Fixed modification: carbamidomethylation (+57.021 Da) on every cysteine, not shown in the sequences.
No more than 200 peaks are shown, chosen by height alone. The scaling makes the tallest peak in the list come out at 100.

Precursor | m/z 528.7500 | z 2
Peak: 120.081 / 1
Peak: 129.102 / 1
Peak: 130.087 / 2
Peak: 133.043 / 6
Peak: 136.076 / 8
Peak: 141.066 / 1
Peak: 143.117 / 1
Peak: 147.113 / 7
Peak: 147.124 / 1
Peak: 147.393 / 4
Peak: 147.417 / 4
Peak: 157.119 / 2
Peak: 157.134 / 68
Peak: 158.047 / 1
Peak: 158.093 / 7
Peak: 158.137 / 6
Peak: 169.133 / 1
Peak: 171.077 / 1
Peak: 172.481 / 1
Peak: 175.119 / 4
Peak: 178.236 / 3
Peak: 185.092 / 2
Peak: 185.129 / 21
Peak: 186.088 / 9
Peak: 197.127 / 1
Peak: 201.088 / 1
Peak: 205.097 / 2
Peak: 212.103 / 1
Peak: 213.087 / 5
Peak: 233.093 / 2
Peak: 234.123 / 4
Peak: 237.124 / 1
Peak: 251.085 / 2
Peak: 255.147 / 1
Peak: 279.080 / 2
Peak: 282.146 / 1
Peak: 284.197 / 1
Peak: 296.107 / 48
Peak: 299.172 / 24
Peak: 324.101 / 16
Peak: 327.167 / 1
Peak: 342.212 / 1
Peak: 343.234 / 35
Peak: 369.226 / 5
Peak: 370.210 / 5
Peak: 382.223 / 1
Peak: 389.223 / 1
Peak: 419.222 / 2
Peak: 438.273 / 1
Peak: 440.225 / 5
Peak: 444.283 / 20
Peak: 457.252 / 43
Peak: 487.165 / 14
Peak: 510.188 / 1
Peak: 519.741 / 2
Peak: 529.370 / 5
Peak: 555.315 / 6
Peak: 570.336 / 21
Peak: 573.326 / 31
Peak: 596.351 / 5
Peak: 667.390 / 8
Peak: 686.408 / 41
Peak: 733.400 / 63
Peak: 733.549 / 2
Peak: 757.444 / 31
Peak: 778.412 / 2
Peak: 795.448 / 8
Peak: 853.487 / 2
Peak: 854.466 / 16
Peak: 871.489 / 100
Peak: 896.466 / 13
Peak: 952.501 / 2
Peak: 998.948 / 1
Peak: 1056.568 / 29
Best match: CYYLPNAR
Estimated confidence: 0.99
Source protein: Fatty acid synthase (LOC113498344, A0A7E5W0P0)
Residues: 1371-1378
Species: Trichoplusia ni
Precursor neutral mass: 1055.485 Da
Stretches of unproven order: P5-A7
Matched peaks: a_1 = 133.043 | imm Y = 136.076 | y_1-NH3 = 158.093 | y_1 = 175.119 | a_2 = 296.107 | b_2 = 324.101 | y_4-NH3 = 440.225 | y_4 = 457.252 | b_3 = 487.165 | p-H2O^2+ = 519.741 | y_5 = 570.336 | y_6 = 733.400 | y_7 = 896.466

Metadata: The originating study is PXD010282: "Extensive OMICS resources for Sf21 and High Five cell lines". Species in the dataset: Spodoptera frugiperda and Trichoplusia ni. Sample conditions: strain: High Five; material: cells; extract: tryptic peptides, high pH reversed-phase prefractionated; method: MaxQuant Andromeda peak list, HCD FTMS. Proteins were cut into peptides with trypsin. Processing: isotope clusters collapsed and converted to charge 1; other peaks left as measured.